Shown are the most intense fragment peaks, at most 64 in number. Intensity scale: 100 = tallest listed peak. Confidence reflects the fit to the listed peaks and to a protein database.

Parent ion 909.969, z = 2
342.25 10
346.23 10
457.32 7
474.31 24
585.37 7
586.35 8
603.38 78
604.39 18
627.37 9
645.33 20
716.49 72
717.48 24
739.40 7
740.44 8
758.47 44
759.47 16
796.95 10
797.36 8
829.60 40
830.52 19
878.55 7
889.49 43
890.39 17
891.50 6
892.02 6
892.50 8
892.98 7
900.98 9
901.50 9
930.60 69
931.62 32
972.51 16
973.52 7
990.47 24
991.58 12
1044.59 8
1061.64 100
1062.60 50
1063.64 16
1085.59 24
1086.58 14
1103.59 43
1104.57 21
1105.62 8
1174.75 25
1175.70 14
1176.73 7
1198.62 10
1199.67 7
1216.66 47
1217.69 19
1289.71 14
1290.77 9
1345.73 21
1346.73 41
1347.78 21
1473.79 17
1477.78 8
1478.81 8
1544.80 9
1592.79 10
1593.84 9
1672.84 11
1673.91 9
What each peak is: 346.23: y3 +AQK; 474.31: y4 +Q; 603.38: y5 +E; 716.49: y6 +I; 829.60: y7 +L; 930.60: y8 +T; 1061.64: y9 +M; 1174.75: y10 +I; 1289.71: y11 +D; 1346.73: y12 +G; 1477.78: y13 +M; 739.40: y13 2+; 1592.79: y14 +D; 796.95: y14 2+; 342.25: b3 +ILD; 645.33: b6 +MGD; 758.47: b7 +I; 889.49: b8 +M; 990.47: b9 +T; 1103.59: b10 +L; 1216.66: b11 +I; 1345.73: b12 +E; 1473.79: b13 +Q; 1544.80: b14 +A; 1672.84: b15 +Q; 457.32: y4-NH3; 585.37: y5-H2O; 586.35: y5-NH3; 1044.59: y9-NH3; 627.37: b6-H2O; 740.44: b7-H2O; 972.51: b9-H2O; 1085.59: b10-H2O; 1198.62: b11-H2O; 900.98: p-H2O 2+; 604.39: y5 M+1; 717.48: y6 M+1; 759.47: b7 M+1; 830.52: y7 M+1; 890.39: b8 M+1; 931.62: y8 M+1; 991.58: b9 M+1; 1062.60: y9 M+1; 1086.58: b10-H2O M+1; 1104.57: b10 M+1; 1175.70: y10 M+1; 1217.69: b11 M+1; 1290.77: y11 M+1; 1347.78: y12 M+1; 1478.81: y13 M+1; 1593.84: y14 M+1; 1673.91: b15 M+1
Proposed sequence: ILDMGDIMTLIEQAQK
Conf.: 99%
Not ruled out: none in contention
Modified residues: none
Formula: C78H135N19O26S2
Monoisotopic mass: 1817.9267 Da
Source protein: Signal recognition particle protein (ffh, B7GN06)
Protein positions: 312-327
Taxon: Bifidobacterium longum
Neutral mass: 1817.923 Da
Order not shown by the fragments: none

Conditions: The study's record names Bifidobacterium longum subsp. infantis and Bifidobacterium longum subsp. infantis ATCC 15697 = JCM 1222 = DSM 20088. The study tests whether Bifidobacterium longum subsp. infantis can use the nitrogen in N-acetylglucosamine (NAG), an amino sugar residue of human milk oligosaccharides, as a nitrogen source. The type strain was grown in modified MRS with complex nitrogen, L-cysteine only, or L-cysteine plus NAG, in triplicate. Some cultures carried 15N-labeled NAG or 15N-labeled L-cysteine so that incorporation into the proteome could be tracked and compared. Conditions of this sample: strain: ATCC 15697 (UMA 272); material: cells; medium: modified MRS with L-cysteine 0.03% only; time: mid-exponential phase. enzyme=trypsin. Note that the instrument was Orbitrap Fusion. The fragment scans are low resolution (about ±0.5 m/z).